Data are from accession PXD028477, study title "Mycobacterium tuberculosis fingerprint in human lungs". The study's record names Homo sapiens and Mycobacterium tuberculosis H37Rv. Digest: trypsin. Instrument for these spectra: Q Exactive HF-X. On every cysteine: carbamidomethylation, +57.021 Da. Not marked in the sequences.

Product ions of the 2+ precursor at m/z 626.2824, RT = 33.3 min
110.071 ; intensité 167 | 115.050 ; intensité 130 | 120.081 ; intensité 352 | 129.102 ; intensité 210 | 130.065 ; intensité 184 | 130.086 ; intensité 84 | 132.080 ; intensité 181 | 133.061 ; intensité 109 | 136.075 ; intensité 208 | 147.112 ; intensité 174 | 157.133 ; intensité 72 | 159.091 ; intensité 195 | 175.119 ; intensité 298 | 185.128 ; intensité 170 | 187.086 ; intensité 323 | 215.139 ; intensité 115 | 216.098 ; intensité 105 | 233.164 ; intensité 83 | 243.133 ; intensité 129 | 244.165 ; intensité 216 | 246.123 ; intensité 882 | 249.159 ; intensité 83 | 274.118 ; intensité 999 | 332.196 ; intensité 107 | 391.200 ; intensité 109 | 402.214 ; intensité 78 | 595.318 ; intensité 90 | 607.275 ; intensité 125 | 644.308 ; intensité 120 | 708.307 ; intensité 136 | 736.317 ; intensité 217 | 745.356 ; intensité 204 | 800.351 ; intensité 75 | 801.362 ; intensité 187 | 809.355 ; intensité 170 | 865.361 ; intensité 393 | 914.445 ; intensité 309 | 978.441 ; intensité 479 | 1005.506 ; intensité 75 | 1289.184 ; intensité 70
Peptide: SWLEETDM[Oxidation]PK [0.99]
Calculated monoisotopic mass: 1250.5489 Da | Precursor mass error: +1.1 ppm | Bond coverage: 7 of 9 | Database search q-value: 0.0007 | Measured neutral mass: 1250.550 Da | Residues the ladder does not order: S1-W2, T6-D7
Assigned peaks: 274.118 is b2, 246.123 is a2, 978.441 is y8, 865.361 is y7, 914.445 is y8-CH4SO, 736.317 is y6, 244.165 is y2, 129.102 is y1-H2O, 159.091 is imm. W, 801.362 is y7-CH4SO, 147.112 is y1, 243.133 is int(LE), 607.275 is y5, 215.139 is int(LE-CO), 391.200 is y3, 130.086 is y1-NH3